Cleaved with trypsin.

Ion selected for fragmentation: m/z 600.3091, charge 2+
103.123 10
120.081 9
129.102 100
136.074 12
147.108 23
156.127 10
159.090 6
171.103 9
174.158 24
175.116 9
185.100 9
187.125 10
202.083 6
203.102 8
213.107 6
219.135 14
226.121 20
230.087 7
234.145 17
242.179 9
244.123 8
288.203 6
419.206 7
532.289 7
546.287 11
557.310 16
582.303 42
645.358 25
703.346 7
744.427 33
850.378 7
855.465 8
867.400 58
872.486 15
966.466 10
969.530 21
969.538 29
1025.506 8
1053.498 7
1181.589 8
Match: RFDIYGDVSK
Reliability: 0.99
Modifications: none
Calculated mass: 1198.5982 Da
Precursor error: +4.5 ppm
Intensity explained: 37%
Bond coverage: 5 of 9
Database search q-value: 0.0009
Peak annotations: 120.08 [imm. F], 129.10 [y1-H2O], 136.07 [imm. Y], 234.15 [y2], 419.21 [b3], 532.29 [b4], 850.38 [b7-NH3], 867.40 [b7], 966.47 [b8], 1025.51 [y9-H2O], 1053.50 [b9]
Further peaks fit a co-eluting peptide: NDPQVVEELR (2+), giving 288.20 [y2], 546.29 [y4], 645.36 [y5], 744.43 [y6], 872.49 [y7], 969.54 [y8]